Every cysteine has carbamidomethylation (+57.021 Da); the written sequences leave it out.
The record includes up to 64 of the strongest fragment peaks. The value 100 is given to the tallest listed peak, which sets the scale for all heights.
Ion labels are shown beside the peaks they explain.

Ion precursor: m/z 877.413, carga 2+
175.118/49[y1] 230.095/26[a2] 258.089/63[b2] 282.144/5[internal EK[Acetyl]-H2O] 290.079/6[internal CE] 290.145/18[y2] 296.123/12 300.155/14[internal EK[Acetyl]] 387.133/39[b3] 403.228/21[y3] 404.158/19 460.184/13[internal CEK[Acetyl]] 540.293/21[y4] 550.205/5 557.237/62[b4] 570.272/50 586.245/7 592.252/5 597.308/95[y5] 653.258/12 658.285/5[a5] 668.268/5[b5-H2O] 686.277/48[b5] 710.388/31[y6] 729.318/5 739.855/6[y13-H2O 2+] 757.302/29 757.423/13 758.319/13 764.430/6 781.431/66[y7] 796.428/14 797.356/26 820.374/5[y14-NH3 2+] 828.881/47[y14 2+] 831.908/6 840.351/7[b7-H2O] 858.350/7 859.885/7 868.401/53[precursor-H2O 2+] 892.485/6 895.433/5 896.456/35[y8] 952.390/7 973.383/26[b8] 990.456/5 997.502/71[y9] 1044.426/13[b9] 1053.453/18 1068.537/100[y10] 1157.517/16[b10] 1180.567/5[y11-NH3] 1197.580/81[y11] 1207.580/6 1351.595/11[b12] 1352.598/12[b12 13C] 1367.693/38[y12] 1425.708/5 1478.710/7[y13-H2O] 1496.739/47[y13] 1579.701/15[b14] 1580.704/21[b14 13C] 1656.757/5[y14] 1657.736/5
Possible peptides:
1) PCEK[Acetyl]EATDAIGHLDR	99%
PTMs: acetylation on K4 | Chemical formula: C72H116N22O27S | Calculated mass: 1752.8101 Da | From protein: Interleukin enhancer-binding factor 3 (ILF3, Q12906)

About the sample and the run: The material is from Homo sapiens. Experimental condition: run type: fraction series; strain: Jurkat; material: cell lysate; extract: ubiquitinated peptides (COFRADIC enrichment); method: Q Exactive. The technique used to fragment the peptides was HCD.